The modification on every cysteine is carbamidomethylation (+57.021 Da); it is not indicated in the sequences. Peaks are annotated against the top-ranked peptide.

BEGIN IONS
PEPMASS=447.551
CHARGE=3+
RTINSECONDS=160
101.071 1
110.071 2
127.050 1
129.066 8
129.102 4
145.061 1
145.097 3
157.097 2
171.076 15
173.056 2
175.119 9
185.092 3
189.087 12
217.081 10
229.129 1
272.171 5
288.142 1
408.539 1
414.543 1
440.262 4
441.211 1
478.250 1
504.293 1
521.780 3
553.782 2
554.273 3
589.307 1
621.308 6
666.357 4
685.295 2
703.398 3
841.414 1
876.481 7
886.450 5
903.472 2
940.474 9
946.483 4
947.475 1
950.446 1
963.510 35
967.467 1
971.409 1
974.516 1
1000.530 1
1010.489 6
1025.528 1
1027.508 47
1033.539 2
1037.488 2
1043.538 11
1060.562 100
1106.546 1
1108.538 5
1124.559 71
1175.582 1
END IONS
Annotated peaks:
175.12 → y1+
841.41 → y6+
940.47 → y7+
1027.51 → y8+
1124.56 → y9+
217.08 → b2+
1037.49 → b9+
621.31 → y5-CH4SO+
876.48 → y7-CH4SO+
963.51 → y8-CH4SO+
1010.49 → y8-NH3+
1060.56 → y9-CH4SO+
1106.55 → y9-H2O+
553.78 → y9-H2O++
554.27 → y9-NH3++
1175.58 → y10-CH4SO+
189.09 → a2+
157.10 → int. PS-CO
185.09 → int. PS
440.26 → int. PSVR
110.07 → Imm-H
Likeliest peptide: TDPSVRPM[Oxidation]HER, secure, 99%
PTMs: oxidation on M8
Chemical formula: C54H89N19O19S
Theoretical neutral mass: 1339.6303 Da
Intensity explained: 77%
Cleavages seen: 6 of 10
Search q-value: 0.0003
Precursor neutral mass: 1339.631 Da

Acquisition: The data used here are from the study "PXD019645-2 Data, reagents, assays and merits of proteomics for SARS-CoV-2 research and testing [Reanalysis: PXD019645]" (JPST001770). The peptides result from digestion with trypsin. Instrument: Orbitrap Fusion Lumos.